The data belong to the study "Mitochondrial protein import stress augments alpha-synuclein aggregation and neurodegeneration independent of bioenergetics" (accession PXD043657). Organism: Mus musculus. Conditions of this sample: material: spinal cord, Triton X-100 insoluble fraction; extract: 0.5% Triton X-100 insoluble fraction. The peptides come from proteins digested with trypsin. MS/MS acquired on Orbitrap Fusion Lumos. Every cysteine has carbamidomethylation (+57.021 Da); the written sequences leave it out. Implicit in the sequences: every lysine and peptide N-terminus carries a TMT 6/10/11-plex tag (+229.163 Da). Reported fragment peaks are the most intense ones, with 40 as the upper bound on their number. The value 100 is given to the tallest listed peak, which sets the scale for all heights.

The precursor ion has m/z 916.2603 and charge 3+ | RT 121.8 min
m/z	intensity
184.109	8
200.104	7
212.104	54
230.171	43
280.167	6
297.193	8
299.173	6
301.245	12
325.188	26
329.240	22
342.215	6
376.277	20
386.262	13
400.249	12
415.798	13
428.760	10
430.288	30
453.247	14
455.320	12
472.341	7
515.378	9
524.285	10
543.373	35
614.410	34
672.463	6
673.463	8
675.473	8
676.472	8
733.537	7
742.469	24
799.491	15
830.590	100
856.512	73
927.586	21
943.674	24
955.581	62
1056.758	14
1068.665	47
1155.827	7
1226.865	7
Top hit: VTIAQGGVLPNIQAVLLPKK
Confidence: 99%
Modified residues: only the fixed ones
Theoretical neutral mass: 2745.7453 Da
Share of listed intensity explained: 90%
Bond coverage: 16 of 19
Neutral mass: 2745.759 Da
Residues whose order the peaks leave open: P10-Q13
Ion assignments: 830.590 y_3+ | 856.512 b_7+ | 955.581 b_8+ | 212.104 internal PN | 1068.665 b_9+ | 230.171 tag ion | 543.373 b_3+ | 614.410 b_4+ | 430.288 b_2+ | 325.188 internal LPN | 943.674 y_4+ | 742.469 b_5+ | 329.240 b_1+ | 927.586 a_8+ | 376.277 y_1+ | 799.491 b_6+ | 1056.758 y_5+ | 453.247 internal PNIQ | 415.798 y_3++ | 455.320 internal PK | 301.245 a_1+ | 524.285 internal PNIQA | 515.378 a_3+ | 184.109 internal PN-CO | 733.537 y_2+ | 1155.827 y_6+ | 472.341 y_4++ | 200.104 internal AQ | 1226.865 y_7+ | 299.173 internal QAV